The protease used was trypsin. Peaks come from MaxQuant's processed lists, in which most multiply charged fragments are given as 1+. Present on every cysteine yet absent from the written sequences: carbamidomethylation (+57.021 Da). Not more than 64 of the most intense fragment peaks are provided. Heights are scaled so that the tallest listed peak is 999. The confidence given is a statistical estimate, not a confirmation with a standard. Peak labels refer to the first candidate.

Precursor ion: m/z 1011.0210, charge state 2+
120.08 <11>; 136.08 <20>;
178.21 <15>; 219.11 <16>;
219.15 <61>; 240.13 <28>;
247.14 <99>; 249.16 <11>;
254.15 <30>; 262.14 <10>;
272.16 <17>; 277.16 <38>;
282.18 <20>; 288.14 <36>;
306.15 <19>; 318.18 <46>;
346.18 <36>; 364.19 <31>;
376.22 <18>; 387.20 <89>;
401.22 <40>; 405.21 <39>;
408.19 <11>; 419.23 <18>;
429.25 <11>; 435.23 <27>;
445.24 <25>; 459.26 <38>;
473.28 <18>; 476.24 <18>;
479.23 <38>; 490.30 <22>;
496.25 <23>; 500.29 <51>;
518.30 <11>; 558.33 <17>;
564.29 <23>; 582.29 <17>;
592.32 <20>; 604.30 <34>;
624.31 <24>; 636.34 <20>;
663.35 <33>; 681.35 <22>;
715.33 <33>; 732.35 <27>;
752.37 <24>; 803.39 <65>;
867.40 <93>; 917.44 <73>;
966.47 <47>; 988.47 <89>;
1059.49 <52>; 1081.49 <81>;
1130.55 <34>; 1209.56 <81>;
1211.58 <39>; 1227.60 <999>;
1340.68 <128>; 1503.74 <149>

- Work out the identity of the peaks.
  [(1227.60, "y12+"), (1503.74, "y14+"), (1340.68, "y13+"), (247.14, "b2+"), (387.20, "b4-H2O+"), (988.47, "y9+"), (917.44, "y8+"), (803.39, "y7+"), (219.15, "a2+"), (500.29, "b5-H2O+"), (318.18, "b3+"), (405.21, "b4+"), (277.16, "int(IY)"), (288.14, "int(FAS-H2O)"), (346.18, "int(SIY-H2O)"), (1130.55, "y11+"), (604.30, "y5+"), (663.35, "b6-H2O+"), (715.33, "y6-NH3+"), (364.19, "int(SIY)"), (254.15, "int(ASI-H2O)"), (240.13, "int(PAA)"), (435.23, "int(ASIY)"), (732.35, "y6+"), (445.24, "int(YLPA)"), (752.37, "y14++"), (496.25, "int(PAAANA)"), (490.30, "a5+"), (136.08, "immonium Y"), (282.18, "int(LPA)"), (306.15, "int(FAS)"), (419.23, "int(FASI)"), (476.24, "y4+"), (272.16, "int(ASI)"), (219.11, "int(FA)"), (120.08, "immonium F"), (249.16, "int(IY-CO)"), (518.30, "b5+"), (262.14, "y2+")]

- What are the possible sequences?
  VFASIYLPAAANAQQDVDK
Estimated confidence: 99%
Lower-ranked matches: none in contention

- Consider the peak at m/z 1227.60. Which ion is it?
  Assignment for m/z 1227.60: y12+, i.e. the last 12 residues (PAAANAQQDVDK), charge 1+.